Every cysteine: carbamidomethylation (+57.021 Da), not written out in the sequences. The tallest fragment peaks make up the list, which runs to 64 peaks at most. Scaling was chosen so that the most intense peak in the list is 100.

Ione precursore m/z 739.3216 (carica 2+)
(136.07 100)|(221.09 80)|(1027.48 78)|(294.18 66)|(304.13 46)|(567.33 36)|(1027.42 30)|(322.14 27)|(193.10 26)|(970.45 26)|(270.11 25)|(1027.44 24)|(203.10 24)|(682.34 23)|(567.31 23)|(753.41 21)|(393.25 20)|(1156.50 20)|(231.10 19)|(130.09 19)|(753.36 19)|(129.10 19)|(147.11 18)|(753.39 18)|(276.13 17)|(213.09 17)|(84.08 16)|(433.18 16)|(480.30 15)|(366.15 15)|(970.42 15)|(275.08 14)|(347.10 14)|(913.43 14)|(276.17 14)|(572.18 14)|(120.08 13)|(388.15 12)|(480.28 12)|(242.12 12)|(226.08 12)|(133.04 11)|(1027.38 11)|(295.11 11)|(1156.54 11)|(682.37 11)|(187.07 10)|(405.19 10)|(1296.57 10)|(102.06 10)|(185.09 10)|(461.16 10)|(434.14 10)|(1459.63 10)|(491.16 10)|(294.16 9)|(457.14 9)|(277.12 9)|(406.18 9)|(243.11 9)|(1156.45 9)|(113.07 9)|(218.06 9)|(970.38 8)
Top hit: YGTEGGCADSSVFK
Conf.: near certain, 99%
Other possibilities: none in contention
Mods: only the fixed ones
Chemical formula: C62H92N16O24S
Matched intensity: 61%
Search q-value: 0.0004
Order not shown by the fragments: Y1-G2
Assigned peaks:
136.07 Imm-Y
221.09 b2
294.18 y2
304.13 b3-H2O
322.14 b3
193.10 a2
1027.44 y10
203.10 int. TE-CO
682.34 y6
567.31 y5
393.25 y3
1156.50 y11
231.10 int. TE
130.09 y1-NH3
129.10 y1-H2O
147.11 y1
753.39 y7
213.09 int. TE-H2O
84.08 Imm-K-NH3
433.18 b4-H2O
970.42 y9
275.08 int. GGC
347.10 int. CAD
913.43 y8
276.17 y2-H2O
120.08 Imm-F
480.28 y4
133.04 Imm-C(cam)
187.07 int. EG
1296.57 y13-H2O
102.06 Imm-E
434.14 int. CADS
218.06 int. GC

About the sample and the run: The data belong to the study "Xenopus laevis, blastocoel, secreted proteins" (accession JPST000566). The sample was obtained from Xenopus laevis. Protein digestion was performed with trypsin.